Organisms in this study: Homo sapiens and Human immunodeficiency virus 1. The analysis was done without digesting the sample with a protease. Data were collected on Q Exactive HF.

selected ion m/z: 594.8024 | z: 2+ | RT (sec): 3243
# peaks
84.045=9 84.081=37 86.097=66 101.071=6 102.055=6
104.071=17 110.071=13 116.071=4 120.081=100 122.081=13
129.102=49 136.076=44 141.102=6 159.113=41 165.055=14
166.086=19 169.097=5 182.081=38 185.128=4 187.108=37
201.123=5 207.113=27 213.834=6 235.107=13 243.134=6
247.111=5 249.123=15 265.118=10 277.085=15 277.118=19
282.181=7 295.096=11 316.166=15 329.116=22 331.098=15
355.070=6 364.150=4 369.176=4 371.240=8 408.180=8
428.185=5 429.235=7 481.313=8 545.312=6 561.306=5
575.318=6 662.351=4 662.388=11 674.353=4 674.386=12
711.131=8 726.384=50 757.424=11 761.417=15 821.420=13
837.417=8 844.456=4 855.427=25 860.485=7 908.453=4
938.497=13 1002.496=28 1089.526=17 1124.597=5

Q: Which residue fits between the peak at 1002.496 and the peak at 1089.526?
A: The match is serine (S): gap 87.030, residue mass 87.032.

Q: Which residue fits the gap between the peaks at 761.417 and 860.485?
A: Spacing 99.068 -> valine (V), residue mass 99.068.

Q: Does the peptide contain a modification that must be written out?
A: Yes, list oxidation on M9.

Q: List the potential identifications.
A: VSFEGKIVM[Oxidation]Y
Confidence: 99%
Other possibilities: -

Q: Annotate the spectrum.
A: 182.081 = y1, 329.116 = y2, 428.185 = y3, 726.384 = y6, 855.427 = y7, 1002.496 = y8, 1089.526 = y9, 187.108 = b2, 761.417 = b7, 860.485 = b8, 265.118 = y2-CH4SO, 662.388 = y6-CH4SO, 837.417 = y7-H2O, 938.497 = y8-CH4SO, 169.097 = b2-H2O, 316.166 = b3-H2O, 159.113 = a2, 207.113 = internal SF-CO, 235.107 = internal SF, 247.111 = internal VM[Oxidation], 249.123 = internal FE-CO, 277.118 = internal FE, 364.150 = internal SFE, 84.045 = imm E-H2O, 84.081 = imm K-NH3, 86.097 = imm L/I, 102.055 = imm E, 120.081 = imm F, 136.076 = imm Y

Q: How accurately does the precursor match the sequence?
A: The m/z calculates to 594.8021, so the error is +0.5 ppm.

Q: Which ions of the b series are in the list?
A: b2, b7 and b8.

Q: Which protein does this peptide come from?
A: Piezo-type mechanosensitive ion channel component 2 (PIEZO2, Q9H5I5, Homo sapiens), residues 698 to 707.